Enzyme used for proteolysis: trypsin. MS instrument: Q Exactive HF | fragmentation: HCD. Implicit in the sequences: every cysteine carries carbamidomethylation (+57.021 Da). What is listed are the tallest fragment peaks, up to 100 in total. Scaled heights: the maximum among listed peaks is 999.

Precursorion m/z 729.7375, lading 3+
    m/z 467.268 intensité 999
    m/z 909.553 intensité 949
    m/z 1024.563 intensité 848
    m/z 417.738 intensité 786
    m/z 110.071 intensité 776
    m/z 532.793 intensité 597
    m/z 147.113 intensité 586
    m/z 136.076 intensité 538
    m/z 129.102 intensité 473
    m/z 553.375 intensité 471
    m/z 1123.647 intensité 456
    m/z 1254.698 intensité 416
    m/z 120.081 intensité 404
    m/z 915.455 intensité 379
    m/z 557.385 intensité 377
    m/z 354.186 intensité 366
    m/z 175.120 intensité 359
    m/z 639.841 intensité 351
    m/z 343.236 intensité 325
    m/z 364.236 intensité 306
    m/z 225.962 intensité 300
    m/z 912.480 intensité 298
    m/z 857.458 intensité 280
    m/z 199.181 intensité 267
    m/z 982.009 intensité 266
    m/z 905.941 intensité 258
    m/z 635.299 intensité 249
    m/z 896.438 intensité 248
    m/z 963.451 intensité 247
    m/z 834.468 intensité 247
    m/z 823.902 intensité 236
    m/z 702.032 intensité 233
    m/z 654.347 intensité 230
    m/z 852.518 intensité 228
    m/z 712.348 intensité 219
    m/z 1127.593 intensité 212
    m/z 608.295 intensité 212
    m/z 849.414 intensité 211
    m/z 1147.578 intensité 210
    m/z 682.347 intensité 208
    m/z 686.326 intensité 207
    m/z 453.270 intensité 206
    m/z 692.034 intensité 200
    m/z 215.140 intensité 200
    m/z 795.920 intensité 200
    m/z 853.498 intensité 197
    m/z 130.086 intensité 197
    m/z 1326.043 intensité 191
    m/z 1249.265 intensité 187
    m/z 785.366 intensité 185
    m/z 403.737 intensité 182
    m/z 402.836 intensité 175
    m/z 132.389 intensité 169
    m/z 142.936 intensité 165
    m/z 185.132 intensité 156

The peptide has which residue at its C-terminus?
K, that is, lysine.

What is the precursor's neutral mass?
The neutral mass is 2186.191 Da, from (m/z − 1.00728) × 3.

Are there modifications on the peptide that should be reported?
Reportable modification: yes; deamidation on N11.

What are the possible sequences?
LLHYLGHVMVN[Deamidated]GPTTPLPVK, near certain

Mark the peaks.
imm H 110.07; y1-H2O 129.10; y1-NH3 130.09; imm Y 136.08; y1 147.11; a2 199.18; y3 343.24; b3 364.24; b7(2+) 417.74; b8(2+) 467.27; b9(2+) 532.79; y5 553.38; b11(2+) 639.84; b7 834.47; y8 852.52; b16-H2O(2+) 857.46; y9 909.55; y17(2+) 912.48; y10 1024.56; y11 1123.65; y12 1254.70

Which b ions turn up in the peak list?
b3, b7, b8, b9 and b11.

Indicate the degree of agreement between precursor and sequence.
The error is -0.7 ppm relative to the theoretical m/z of 729.7380.

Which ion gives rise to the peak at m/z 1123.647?
The ion at m/z 1123.647 is y11, corresponding to the last 11 residues (VNGPTTPLPVK), charge 1+.